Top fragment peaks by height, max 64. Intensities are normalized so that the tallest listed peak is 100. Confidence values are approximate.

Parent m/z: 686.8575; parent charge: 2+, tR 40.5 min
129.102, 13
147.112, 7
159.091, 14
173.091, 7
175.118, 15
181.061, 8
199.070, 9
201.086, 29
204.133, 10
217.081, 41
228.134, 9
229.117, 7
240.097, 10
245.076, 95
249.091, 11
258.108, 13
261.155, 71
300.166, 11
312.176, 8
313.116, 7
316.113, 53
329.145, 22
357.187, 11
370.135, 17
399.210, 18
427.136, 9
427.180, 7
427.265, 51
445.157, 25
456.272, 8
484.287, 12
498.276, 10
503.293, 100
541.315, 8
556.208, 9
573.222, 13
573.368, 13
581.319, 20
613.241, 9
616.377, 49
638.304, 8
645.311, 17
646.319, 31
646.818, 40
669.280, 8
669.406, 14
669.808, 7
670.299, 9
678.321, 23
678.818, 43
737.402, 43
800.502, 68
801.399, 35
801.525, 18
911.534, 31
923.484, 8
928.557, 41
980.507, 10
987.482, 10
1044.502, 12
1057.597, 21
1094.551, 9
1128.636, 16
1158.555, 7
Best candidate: DEAEQLALK(gg)GGK 50% / DEAEQIALK(gg)GGK 50%
Leucine and isoleucine cannot be told apart here.
Observed mass: 1371.700 Da
Identified fragments, assuming the first:
m/z 147.112: y1 +K
m/z 204.133: y2 +G
m/z 261.155: y3 +G
m/z 503.293: y4 +K(gg)
m/z 616.377: y5 +L
m/z 800.502: y7 +LA
m/z 928.557: y8 +Q
m/z 1057.597: y9 +E
m/z 1128.636: y10 +A
m/z 245.076: b2 +DE
m/z 316.113: b3 +A
m/z 445.157: b4 +E
m/z 573.222: b5 +Q
m/z 129.102: y1-H2O
m/z 911.534: y8-NH3
m/z 456.272: y8-NH3^2
m/z 669.280: b6-NH3
m/z 1094.551: b9-H2O
m/z 217.081: a2
m/z 173.091: int. EA-CO
m/z 201.086: int. EA
m/z 240.097: int. EQ-H2O
m/z 258.108: int. EQ
m/z 300.166: int. K(gg)G
m/z 329.145: int. AEQ
m/z 357.187: int. K(gg)GG
m/z 427.265: int. ALK(gg)
m/z 484.287: int. ALK(gg)G

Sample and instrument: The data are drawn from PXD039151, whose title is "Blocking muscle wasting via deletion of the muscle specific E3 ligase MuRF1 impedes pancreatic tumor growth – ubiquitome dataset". Sampled organism(s): Mus musculus. The sample: material: tibialis anterior muscle (pooled); extract: diGly (K-ε-GG) ubiquitin remnant peptide enrichment. The digesting enzyme was trypsin. Fragment spectra were generated by HCD and measured on Orbitrap Fusion Lumos.